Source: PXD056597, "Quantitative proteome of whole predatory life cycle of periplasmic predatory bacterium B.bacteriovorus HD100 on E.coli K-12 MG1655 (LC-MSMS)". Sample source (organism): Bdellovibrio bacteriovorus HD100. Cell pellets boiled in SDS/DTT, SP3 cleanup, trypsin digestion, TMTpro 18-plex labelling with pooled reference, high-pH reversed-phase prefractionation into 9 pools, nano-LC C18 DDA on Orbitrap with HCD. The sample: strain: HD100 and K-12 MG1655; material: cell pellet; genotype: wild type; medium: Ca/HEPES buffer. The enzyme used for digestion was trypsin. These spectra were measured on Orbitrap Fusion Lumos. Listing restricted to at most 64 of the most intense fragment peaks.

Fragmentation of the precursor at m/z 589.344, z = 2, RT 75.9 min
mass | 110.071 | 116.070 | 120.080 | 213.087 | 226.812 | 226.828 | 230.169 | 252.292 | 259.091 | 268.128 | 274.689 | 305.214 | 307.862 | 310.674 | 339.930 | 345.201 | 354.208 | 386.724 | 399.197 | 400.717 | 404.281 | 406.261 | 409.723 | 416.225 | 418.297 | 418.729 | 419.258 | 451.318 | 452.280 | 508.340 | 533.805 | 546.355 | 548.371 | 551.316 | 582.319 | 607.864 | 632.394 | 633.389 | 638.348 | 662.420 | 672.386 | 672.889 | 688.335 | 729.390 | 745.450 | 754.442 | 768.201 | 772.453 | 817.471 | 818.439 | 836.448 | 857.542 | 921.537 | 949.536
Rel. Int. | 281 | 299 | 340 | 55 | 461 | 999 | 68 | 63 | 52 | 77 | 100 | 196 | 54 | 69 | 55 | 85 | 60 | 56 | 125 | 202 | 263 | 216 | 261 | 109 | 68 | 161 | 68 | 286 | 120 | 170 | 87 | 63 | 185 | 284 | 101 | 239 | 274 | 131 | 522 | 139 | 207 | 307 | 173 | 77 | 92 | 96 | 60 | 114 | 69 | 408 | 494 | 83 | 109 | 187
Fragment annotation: y(1) (116.070); b(1) (404.281); b(2) (551.316); b(3) (638.348); b(5) (836.448); b(6) (949.536); b(5)-CH4SO (772.453); b(5)-H2O (818.439); a(6) (921.537); intact tag (305.214)
ID: (tmtpro)-VM(ox)SPTLLP
ID confidence: 99%
Share of listed intensity explained: 29% | Order not shown by the fragments: P4-T5